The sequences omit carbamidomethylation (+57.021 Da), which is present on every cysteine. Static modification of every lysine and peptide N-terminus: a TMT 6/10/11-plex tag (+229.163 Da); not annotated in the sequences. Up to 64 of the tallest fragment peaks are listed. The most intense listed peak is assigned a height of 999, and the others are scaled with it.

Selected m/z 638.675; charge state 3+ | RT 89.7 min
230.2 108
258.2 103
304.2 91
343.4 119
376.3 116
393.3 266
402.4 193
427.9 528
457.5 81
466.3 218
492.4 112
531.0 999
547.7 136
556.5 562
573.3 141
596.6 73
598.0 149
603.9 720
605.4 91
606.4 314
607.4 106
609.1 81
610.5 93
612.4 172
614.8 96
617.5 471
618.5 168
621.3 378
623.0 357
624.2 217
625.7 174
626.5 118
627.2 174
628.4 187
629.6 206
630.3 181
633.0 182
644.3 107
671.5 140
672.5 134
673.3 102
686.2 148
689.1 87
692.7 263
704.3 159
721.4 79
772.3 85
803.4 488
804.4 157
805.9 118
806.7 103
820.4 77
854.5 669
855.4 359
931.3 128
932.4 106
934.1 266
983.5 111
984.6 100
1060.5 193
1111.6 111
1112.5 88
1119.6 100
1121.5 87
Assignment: NGDTSVQEPLLNLER
Probability correct: 99%
Modified residues: only the fixed ones | Intensity explained: 45% | Bond coverage: 7 of 14 | Protein's organism: Mus musculus | Observed mass: 1913.003 Da
Ions assigned: 304.2: y2, 644.3: y5, 854.5: y7, 427.9: y7^2+, 983.5: y8, 492.4: y8^2+, 1111.6: y9, 556.5: y9^2+, 617.5: b4, 704.3: b5, 803.4: b6, 931.3: b7, 466.3: b7^2+, 1060.5: b8, 531.0: b8^2+, 805.9: b13^2+, 596.6: y10-H2O^2+, 618.5: b4 isotope, 804.4: b6 isotope, 855.4: y7 isotope, 1112.5: y9 isotope

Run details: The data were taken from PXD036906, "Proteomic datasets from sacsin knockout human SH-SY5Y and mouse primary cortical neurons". Organism of origin: Mus musculus. The proteins were cleaved with trypsin. The experiment used CID for fragmentation. Fragment masses are of low resolution, good to about 0.5 m/z.